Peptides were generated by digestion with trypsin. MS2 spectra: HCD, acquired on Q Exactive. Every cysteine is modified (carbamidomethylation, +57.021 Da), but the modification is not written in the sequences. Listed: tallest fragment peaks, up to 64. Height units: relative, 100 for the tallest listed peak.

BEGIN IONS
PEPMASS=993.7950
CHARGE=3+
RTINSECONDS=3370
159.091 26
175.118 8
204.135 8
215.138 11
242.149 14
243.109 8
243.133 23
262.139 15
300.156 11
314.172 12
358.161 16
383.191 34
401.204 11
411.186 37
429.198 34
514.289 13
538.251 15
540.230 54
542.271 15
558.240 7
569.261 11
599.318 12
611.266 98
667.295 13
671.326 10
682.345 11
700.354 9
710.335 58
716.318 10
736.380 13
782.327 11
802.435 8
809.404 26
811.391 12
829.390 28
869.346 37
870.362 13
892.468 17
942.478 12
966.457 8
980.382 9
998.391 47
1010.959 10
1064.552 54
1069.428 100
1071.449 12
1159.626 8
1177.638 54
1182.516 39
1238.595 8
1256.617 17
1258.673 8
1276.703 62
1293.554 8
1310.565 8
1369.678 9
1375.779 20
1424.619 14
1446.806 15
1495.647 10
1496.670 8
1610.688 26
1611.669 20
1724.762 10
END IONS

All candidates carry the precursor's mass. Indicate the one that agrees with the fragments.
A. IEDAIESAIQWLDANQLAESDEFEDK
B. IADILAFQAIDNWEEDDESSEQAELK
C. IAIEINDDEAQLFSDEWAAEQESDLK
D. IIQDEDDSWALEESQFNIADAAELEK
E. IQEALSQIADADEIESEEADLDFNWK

Choice A, IEDAIESAIQWLDANQLAESDEFEDK. Matching the b and y ions to the spectrum gives 19 for A, 1 for B, 0 for C, 0 for D and 3 for E.

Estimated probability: 98%
Matched peaks: Imm-W = 159.091, a2 = 215.138, internal-IQ = 242.149, internal-NQ = 243.109, b2 = 243.133, y2 = 262.139, internal-DAI = 300.156, internal-AIE = 314.172, b3 = 358.161, a4 = 401.204, b4-H2O = 411.186, b4 = 429.198, y4 = 538.251, y5 = 667.295, b6 = 671.326, y6 = 782.327, b8-H2O = 811.391, b8 = 829.390, y7 = 869.346, b9 = 942.478, y8-H2O = 980.382, y8 = 998.391, y9 = 1069.428, y10 = 1182.516, b11-H2O = 1238.595, b11 = 1256.617, y11-NH3 = 1293.554, y11 = 1310.565, y12 = 1424.619, y13 = 1495.647, y14 = 1610.688